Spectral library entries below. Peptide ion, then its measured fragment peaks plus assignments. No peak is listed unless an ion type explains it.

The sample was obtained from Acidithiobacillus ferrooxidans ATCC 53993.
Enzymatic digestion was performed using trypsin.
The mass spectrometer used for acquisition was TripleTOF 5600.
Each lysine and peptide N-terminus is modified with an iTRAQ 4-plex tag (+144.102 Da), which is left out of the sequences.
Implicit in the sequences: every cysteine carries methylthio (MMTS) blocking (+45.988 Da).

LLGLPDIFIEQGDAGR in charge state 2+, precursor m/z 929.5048
mz:175.116 ab:5 y1 | mz:230.203 ab:8 a1 | mz:258.197 ab:14 b1 |
mz:303.177 ab:22 y3 | mz:371.278 ab:12 b2 | mz:428.299 ab:46 b3 |
mz:513.385 ab:21 a4 | mz:541.374 ab:23 b4 | mz:603.282 ab:5 y6 |
mz:732.334 ab:7 y7 | mz:753.449 ab:4 b6 | mz:845.405 ab:12 y8 |
mz:992.473 ab:17 y9 | mz:1105.545 ab:30 y10 | mz:1220.579 ab:8 y11 |
mz:1300.584 ab:7 y12-17 | mz:1317.626 ab:100 y12 | mz:1430.711 ab:11 y13 |
mz:1600.809 ab:30 y15
Assignment confidence: 0.99

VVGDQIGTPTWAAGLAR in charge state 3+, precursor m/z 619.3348
mz:159.094 ab:24 immonium W | mz:171.111 ab:10 internal IG | mz:175.115 ab:16 y1 |
mz:216.182 ab:14 a1 | mz:229.130 ab:9 y2-17 | mz:244.176 ab:29 b1 |
mz:343.244 ab:17 b2 | mz:400.265 ab:21 b3 | mz:487.297 ab:37 y5 |
mz:515.293 ab:91 b4 | mz:558.330 ab:52 y6 | mz:615.355 ab:25 a5 |
mz:625.339 ab:9 b5-18 | mz:643.350 ab:100 b5 | mz:744.405 ab:54 y7 |
mz:756.428 ab:16 b6 | mz:813.455 ab:20 b7 | mz:845.451 ab:34 y8 |
mz:896.484 ab:10 b8-18 | mz:924.496 ab:19 y9-18 | mz:942.509 ab:60 y9 |
mz:1082.549 ab:10 y11-18
Assignment confidence: 0.99